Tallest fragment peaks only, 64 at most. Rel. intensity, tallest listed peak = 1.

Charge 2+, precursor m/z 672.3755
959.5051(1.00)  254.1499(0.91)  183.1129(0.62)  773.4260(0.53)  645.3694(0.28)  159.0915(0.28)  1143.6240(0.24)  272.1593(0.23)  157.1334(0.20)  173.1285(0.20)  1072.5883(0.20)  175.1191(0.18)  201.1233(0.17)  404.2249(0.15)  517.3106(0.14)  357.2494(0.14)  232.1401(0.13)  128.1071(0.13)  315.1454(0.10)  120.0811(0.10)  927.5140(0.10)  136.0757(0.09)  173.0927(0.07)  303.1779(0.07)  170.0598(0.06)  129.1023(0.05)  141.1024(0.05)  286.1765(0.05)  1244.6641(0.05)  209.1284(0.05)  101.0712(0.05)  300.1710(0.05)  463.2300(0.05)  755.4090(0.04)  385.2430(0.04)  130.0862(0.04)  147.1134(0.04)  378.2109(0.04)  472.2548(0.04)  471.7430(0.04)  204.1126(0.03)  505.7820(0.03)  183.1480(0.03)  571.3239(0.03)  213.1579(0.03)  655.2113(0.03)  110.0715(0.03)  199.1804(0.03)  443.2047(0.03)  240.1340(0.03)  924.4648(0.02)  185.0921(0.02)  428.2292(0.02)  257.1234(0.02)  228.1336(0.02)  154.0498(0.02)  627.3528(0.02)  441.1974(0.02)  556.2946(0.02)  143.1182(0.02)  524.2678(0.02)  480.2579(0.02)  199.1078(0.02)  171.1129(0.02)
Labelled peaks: {"y1 +R": 175.1191, "y2 +Q": 303.1779, "y3 +T": 404.2249, "y4 +L": 517.3106, "y5 +Q": 645.3694, "y6 +Q": 773.4260, "y7 +W": 959.5051, "y7²⁺": 480.2579, "y8 +I": 1072.5883, "y9 +A": 1143.6240, "y10 +T": 1244.6641, "b2 +VT": 201.1233, "b3 +A": 272.1593, "b4 +I": 385.2430, "b5 +W": 571.3239, "y5-H2O": 627.3528, "y6-H2O": 755.4090, "y6-H2O²⁺": 378.2109, "y7-NH3²⁺": 471.7430, "b2-H2O": 183.1129, "b3-H2O": 254.1499, "a2": 173.1285, "a4": 357.2494, "int. TA": 173.0927, "int. QQ": 257.1234, "int. TAI": 286.1765, "int. IW": 300.1710, "int. WQ": 315.1454, "int. IWQ": 428.2292, "int. WQQ": 443.2047, "int. TAIW": 472.2548, "imm Q": 101.0712, "imm W": 159.0915}
Proposed peptide: VTAIWQQLTQR
Confidence in the match: near certain, 99%
Molecular formula: C60H98N18O17
Theoretical neutral mass: 1342.7357 Da
Matched intensity: 79%
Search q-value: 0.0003
Residues whose order the peaks leave open: none

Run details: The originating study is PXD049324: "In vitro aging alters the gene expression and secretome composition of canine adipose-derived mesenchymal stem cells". The sample was taken from Canis lupus familiaris. Experimental condition: strain: adipose-derived mesenchymal stem cells; material: secretome (conditioned culture medium); health: healthy donor; medium: serum-free DMEM low glucose, 48 h; extract: TCA/deoxycholate protein precipitation, trypsin digest. Proteins were digested with trypsin. The mass spectrometer used for acquisition was Q Exactive Plus.